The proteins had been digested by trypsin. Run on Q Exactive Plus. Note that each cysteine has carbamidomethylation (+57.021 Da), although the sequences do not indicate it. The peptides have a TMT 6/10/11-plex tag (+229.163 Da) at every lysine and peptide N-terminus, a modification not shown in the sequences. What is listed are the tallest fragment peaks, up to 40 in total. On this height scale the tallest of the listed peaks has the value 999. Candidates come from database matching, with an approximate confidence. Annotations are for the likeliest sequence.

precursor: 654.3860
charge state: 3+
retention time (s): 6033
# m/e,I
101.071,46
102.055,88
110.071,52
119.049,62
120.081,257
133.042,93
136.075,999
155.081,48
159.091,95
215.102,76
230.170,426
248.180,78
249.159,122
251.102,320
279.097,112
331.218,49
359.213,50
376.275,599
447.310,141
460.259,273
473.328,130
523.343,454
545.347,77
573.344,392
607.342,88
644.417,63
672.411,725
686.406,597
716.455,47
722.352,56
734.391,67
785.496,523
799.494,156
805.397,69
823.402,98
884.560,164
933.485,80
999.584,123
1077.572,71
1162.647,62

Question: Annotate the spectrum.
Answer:
376.275	y1
523.343	y2
686.406	y3
799.494	y4
1077.572	y6
331.218	b1
460.259	b2
573.344	b3
672.411	b4
785.496	b5
884.560	b6
999.584	b7
1162.647	b8
545.347	a3
644.417	a4
215.102	int. VN(deam)
251.102	int. N(deam)Y-28
279.097	int. N(deam)Y
102.055	Imm-E
120.081	Imm-F
136.075	Imm-Y
230.170	cleaved tag

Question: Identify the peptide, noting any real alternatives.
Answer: TELVLVN(deam)YIYFK
Confidence in the match: 99%

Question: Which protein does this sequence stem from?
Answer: Serpin A3-1 (SERPINA3-1, Q9TTE1), residues 197 to 208; number of other genes with the same peptide: 3.

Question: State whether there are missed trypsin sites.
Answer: Zero missed sites.